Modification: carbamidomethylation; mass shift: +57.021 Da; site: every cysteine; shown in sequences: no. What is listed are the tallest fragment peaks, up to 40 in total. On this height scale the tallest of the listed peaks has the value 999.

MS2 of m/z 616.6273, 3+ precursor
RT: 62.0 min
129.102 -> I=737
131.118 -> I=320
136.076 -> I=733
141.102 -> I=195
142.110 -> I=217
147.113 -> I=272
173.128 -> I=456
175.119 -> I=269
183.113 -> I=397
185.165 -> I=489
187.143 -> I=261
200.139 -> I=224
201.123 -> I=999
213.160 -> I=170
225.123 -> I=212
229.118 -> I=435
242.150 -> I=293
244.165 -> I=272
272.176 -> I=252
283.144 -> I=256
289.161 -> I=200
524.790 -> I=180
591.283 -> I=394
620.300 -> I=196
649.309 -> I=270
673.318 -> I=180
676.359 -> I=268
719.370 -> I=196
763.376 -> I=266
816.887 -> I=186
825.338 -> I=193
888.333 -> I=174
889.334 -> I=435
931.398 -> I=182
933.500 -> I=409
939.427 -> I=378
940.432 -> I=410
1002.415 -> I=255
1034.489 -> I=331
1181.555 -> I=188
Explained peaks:
| m/z | ion |
|---|---|
| 129.10 | y1-H2O |
| 136.08 | imm. Y |
| 147.11 | y1 |
| 200.14 | a2 |
| 591.28 | y10++ |
| 763.38 | y6 |
| 1034.49 | y9 |
| 1181.56 | y10 |
Shortlist:
#1 QVEFYFGDVNMQKDK | very likely, 90%
Mass error: +2.2 ppm
Cleavages seen: 4 of 14
Organism: Nasonia vitripennis
Residues whose order the peaks leave open: Q1-Y5, G7-V9, N10-D14

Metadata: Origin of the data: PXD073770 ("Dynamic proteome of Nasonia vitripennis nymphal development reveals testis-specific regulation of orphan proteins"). Sample origin: Nasonia vitripennis. For digestion, trypsin was used. MS used: Q Exactive HF.